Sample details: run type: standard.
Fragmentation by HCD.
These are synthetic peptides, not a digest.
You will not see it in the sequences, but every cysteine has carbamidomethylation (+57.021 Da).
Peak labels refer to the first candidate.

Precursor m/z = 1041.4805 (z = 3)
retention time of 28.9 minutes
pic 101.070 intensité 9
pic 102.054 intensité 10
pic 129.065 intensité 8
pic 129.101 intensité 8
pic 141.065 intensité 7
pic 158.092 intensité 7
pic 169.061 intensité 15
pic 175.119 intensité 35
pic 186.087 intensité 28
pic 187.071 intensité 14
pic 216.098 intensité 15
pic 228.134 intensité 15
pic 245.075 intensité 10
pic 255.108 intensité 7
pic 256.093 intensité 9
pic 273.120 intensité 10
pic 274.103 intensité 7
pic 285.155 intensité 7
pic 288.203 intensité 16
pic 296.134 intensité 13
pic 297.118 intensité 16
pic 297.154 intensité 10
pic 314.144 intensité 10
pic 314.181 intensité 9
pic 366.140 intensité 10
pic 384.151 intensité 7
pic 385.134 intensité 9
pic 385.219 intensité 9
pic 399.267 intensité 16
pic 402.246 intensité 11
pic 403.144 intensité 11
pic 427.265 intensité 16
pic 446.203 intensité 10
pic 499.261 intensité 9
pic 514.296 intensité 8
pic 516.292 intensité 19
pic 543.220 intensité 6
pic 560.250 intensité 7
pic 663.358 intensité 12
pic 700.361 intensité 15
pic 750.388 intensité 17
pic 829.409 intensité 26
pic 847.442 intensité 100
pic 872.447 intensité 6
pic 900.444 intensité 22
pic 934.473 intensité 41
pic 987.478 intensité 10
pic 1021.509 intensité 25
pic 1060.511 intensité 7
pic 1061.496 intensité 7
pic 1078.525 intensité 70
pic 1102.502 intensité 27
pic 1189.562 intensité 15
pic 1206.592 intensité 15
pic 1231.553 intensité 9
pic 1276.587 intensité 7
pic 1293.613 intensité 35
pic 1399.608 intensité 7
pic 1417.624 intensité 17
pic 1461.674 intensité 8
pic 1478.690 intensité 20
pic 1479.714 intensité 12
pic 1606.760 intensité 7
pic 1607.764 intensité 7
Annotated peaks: 101.070: imm. Q, 102.054: imm. E, 158.092: y_1-NH3+, 169.061: int. GE-H2O, 175.119: y_1+, 186.087: int. GQ, 187.071: int. GE, 216.098: int. QS, 228.134: int. VQ, 245.075: int. DE, 255.108: int. GQS-H2O, 256.093: int. SGE-H2O, 273.120: int. GQS, 274.103: int. SGE, 285.155: int. VQG, 288.203: y_2+, 297.154: b_3-NH3+, 314.144: int. QGQ, 314.181: b_3+, 385.219: y_3-NH3+, 402.246: y_3+, 403.144: int. SGEE, 427.265: b_4+, 446.203: int. PSFN, 499.261: y_4-NH3+, 514.296: b_5+, 516.292: y_4+, 560.250: int. PSFNN, 663.358: y_5+, 700.361: b_7+, 750.388: y_6+, 829.409: b_8+, 847.442: y_7+, 872.447: a_9+, 900.444: b_9+, 934.473: y_8+, 987.478: b_10+, 1021.509: y_9+, 1060.511: y_10-H2O+, 1061.496: y_10-NH3+, 1078.525: y_10+, 1102.502: b_11+, 1189.562: y_11-NH3+, 1206.592: y_11+, 1231.553: b_12+, 1276.587: y_12-NH3+, 1293.613: y_12+, 1399.608: b_14-H2O+, 1417.624: b_14+, 1461.674: y_14-NH3+, 1478.690: y_14+, 1606.760: y_15+, 1607.764: y_15+ 13C
Top hit: KGQISGEEASDEGEVQGQSQGSSPSFNNLR
Confidence in the match: very high
Alternatives: none close
PTMs: none
Calculated mass: 3121.4184 Da
Precursor mass error: +0.4 ppm
Matched intensity: 89%
Precursor neutral mass: 3121.420 Da